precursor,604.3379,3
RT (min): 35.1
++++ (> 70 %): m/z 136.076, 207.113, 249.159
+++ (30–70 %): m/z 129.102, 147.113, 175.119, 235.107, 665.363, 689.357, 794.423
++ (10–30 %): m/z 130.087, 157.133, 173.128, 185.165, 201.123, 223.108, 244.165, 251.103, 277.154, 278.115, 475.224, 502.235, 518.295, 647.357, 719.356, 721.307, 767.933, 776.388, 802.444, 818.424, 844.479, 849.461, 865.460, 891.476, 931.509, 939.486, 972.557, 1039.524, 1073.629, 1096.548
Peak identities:
  129.102 y1-H2O
  130.087 y1-NH3
  136.076 immonium Y
  147.113 y1
  201.123 y2-NH3
  249.159 a2
  277.154 b2
  767.933 y14 2+
  844.479 y8
  849.461 y15 2+
  972.557 y9
  1073.629 y10
Possible identities:
1. IYNYALTKAEIEALAK, probability 0.90
Mods: none
Chemical formula: C84H135N19O25
Share of listed intensity explained: 39%
Cleavages seen: 6 of 15
Measured neutral mass: 1809.992 Da
Order not fixed by the main ion series: N3-L6, A9-A15

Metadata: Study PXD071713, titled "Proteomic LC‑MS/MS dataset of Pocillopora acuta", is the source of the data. Origin (species): Pocillopora acuta. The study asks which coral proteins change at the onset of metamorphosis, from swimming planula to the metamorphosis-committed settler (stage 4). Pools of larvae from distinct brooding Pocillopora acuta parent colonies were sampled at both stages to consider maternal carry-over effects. The sample: material: whole larvae (pool of 10); time: planula larva. Digestion of the proteins employed trypsin. Fragmentation: HCD; instrument: Q Exactive HF.